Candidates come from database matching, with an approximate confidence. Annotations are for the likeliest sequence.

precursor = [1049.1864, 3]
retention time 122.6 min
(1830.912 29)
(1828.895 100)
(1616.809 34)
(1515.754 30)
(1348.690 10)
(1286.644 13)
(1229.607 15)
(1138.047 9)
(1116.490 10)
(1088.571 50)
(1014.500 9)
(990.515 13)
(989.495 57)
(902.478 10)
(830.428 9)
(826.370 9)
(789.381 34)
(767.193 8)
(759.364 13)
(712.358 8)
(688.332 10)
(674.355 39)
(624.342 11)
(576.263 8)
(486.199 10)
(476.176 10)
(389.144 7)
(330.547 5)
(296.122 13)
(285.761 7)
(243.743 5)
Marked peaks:
b5+: 476.176
y6+: 674.355
b7+: 688.332
b8+: 759.364
y7+: 789.381
y8+: 902.478
y9+: 989.495
y19++: 1014.500
y10+: 1088.571
y23++: 1229.607
y14+: 1515.754
y15+: 1616.809
y17+: 1828.895
Assignment: M[Oxidation]GAEAVLALMDAKPDTPAC[Carbamidomethyl]VVSLDGNQTVR
Posterior probability: 90%
Mods: oxidation on M1 and carbamidomethylation on C19
Monoisotopic mass: 3144.5254 Da
Mass error: +3.8 ppm
Intensity explained: 69%
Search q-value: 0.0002
From protein: ATP-dependent 6-phosphofructokinase (MEDL_38709, A0A8S3T2K9)

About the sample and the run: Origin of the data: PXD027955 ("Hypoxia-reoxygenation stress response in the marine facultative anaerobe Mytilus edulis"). The sample was taken from Mytilus edulis. The sample: material: digestive gland mitochondria; extract: phosphoprotein enrichment; treatment: hypoxia-reoxygenation (10 min anoxia, 15 min reoxygenation). The peptides come from proteins digested with trypsin. MS instrument: Q Exactive.